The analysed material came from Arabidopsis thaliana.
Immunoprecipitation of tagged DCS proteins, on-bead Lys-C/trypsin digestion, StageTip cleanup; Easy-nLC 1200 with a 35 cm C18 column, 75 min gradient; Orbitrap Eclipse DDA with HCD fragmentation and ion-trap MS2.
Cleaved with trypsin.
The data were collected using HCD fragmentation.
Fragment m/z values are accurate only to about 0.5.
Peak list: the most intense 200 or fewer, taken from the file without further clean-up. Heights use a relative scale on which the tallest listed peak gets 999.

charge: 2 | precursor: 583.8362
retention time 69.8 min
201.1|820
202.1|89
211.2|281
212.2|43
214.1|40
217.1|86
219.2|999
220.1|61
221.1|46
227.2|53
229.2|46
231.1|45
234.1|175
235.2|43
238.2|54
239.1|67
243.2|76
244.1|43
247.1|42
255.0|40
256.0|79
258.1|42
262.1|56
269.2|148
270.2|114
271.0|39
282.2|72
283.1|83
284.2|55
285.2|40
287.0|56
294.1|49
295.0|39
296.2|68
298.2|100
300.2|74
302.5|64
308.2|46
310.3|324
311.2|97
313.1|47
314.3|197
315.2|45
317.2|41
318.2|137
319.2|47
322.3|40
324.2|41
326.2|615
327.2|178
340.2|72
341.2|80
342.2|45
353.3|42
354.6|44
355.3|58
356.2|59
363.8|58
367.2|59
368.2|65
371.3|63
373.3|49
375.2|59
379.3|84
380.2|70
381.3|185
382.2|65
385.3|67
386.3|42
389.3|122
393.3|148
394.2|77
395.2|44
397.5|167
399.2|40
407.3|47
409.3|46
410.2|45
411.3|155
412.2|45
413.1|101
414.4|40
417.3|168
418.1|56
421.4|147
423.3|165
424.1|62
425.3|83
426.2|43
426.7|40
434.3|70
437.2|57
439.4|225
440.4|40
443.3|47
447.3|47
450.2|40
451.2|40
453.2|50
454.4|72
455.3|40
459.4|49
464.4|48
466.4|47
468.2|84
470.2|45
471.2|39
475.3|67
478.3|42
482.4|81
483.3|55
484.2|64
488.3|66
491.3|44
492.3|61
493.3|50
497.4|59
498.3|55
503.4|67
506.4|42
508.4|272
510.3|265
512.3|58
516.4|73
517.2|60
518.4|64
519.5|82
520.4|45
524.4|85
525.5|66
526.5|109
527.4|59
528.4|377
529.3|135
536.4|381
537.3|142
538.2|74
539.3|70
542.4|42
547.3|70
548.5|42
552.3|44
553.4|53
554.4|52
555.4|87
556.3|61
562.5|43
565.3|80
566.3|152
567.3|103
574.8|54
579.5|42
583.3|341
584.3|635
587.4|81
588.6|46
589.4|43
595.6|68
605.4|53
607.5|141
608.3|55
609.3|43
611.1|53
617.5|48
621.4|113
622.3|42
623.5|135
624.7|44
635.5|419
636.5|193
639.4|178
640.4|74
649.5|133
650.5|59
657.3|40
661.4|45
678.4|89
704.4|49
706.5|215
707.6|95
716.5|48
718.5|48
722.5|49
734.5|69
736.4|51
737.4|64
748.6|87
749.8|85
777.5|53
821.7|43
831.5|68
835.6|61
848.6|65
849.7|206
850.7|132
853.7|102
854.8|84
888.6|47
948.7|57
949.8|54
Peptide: SLLPVEPLVAE (99%)
Elemental formula: C54H91N11O17
Precursor mass error: -1.4 ppm
Matched intensity: 22%
Bond coverage: 8 of 10
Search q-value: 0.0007
Observed mass: 1165.658 Da
Order taken from the database: S1-L2, A10-E11
Labelled peaks: b2 at 201.1, y2 at 219.2, b3-H2O at 296.2, b3 at 314.3, y3 at 318.2, b4-H2O at 393.3, b4 at 411.3, b4 isotope at 412.2, b5-H2O at 492.3, b5 at 510.3, y5 at 528.4, y5 isotope at 529.3, b6-H2O at 621.4, b6-H2O isotope at 622.3, b6 at 639.4, b6 isotope at 640.4, b7 at 736.4, b8-H2O at 831.5, b8 at 849.7, b8 isotope at 850.7